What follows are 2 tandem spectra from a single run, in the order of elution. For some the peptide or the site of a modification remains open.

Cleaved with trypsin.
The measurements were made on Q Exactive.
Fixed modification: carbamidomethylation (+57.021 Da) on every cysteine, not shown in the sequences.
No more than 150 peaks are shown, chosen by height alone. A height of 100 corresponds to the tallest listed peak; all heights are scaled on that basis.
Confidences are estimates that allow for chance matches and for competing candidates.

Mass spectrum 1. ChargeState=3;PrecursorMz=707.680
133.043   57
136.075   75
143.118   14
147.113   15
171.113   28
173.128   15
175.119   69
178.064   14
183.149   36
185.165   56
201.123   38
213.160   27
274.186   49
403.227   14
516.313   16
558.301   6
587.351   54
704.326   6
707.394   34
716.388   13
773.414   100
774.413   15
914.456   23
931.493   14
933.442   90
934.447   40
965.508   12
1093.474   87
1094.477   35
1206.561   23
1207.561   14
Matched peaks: 175.119 is y_1 +R, 274.186 is y_2 +V, 403.227 is y_3 +E, 516.313 is y_4 +L, 587.351 is y_5 +A, 716.388 is y_6 +E, 773.414 is y_7 +G, 933.442 is y_8 +C, 1093.474 is y_9 +C, 1206.561 is y_10 +L, 213.160 is b_2 +VL, 704.326 is b_7, 914.456 is b_9 +PI, 185.165 is a_2, 133.043 is imm. C(cam), 774.413 is y_7 13C, 934.447 is y_8 13C, 1094.477 is y_9 13C, 1207.561 is y_10 13C
Candidate: VLDAGM(ox)TPILCCGEALEVR with an M+1 precursor
Confidence: 95%
Next best: none in contention

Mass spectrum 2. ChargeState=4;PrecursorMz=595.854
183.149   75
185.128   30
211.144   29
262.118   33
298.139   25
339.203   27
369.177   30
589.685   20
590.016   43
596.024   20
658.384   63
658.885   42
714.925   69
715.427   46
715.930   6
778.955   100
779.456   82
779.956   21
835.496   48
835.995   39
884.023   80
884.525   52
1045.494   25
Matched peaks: 658.384 is y_12^2, 714.925 is y_13^2 +L, 778.955 is y_14^2 +Q, 835.496 is y_15^2 +L, 884.023 is y_16^2 +P, 589.685 is y_16^3, 298.139 is b_3-H2O, 369.177 is b_4-H2O, 183.149 is internal LP-CO, 185.128 is internal AL, 211.144 is internal LP, 339.203 is internal PLQ, 590.016 is y_16^3 13C, 658.885 is y_12^2 13C, 715.427 is y_13^2 13C, 715.930 is y_13^2 13C2, 779.456 is y_14^2 13C, 779.956 is y_14^2 13C2, 835.995 is y_15^2 13C, 884.525 is y_16^2 13C
Candidate: ESVALLPLQLGVRPGDLVLHPR with an M+1 precursor
Confidence: 60%
Next best: none in contention